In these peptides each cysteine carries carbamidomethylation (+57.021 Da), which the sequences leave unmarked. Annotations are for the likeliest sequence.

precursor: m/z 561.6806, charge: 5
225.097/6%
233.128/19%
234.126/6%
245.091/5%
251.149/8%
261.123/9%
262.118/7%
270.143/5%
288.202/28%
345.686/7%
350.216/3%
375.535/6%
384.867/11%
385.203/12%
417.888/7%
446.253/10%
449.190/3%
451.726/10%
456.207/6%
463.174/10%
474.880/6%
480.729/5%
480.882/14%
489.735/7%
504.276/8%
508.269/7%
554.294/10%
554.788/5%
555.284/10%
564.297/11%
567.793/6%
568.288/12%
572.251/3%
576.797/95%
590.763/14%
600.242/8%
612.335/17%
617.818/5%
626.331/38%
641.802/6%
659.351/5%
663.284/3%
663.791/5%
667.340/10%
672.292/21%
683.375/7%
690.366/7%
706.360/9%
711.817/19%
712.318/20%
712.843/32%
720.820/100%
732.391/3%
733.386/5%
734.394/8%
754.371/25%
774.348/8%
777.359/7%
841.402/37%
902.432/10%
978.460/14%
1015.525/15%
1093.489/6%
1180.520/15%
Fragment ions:
- y2 +LR, 288.202
- y4 +SE, 504.276
- y5 +Y, 667.340
- y6 +S, 754.371
- y7 +S, 841.402
- y8 +H, 978.460
- y8++, 489.735
- y9 +D, 1093.489
- y10 +S, 1180.520
- y10++, 590.763
- y11++ +Y, 672.292
- y12++ +P, 720.820
- y12+++, 480.882
- y13++ +I, 777.359
- b6, 690.366
- b6++, 345.686
- b8++ +PD, 451.726
- b9 +I, 1015.525
- b9++, 508.269
- b10++ +H, 576.797
- b10+++, 384.867
- b11++ +V, 626.331
- b11+++, 417.888
- y8-H2O++, 480.729
- y11-H2O++, 663.284
- y12-H2O++, 711.817
- b10-H2O++, 567.793
- b10-NH3++, 568.288
- b11-NH3++, 617.818
- internal-HS, 225.097
- internal-PY-CO, 233.128
- internal-IH, 251.149
- internal-PY, 261.123
- internal-IHV, 350.216
- internal-HSSH, 449.190
- internal-PYSDH, 600.242
- b10+++ iso1, 385.203
- y11-H2O++ iso1, 663.791
- y12-H2O++ iso1, 712.318
Top candidate: KIHSSHPDIHVIPYSDHSSYSELR, probability 0.99
PTMs: none
Taxon: Homo sapiens

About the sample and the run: The biological source of the sample is Homo sapiens. Conditions of this sample: strain: K562; treatment: none (nuclear proteome); extract: nuclear extract, FASP digest; method: label-free, SAX fractionation; fraction: SAX pH 5. enzyme=trypsin. Ions fragmented via HCD.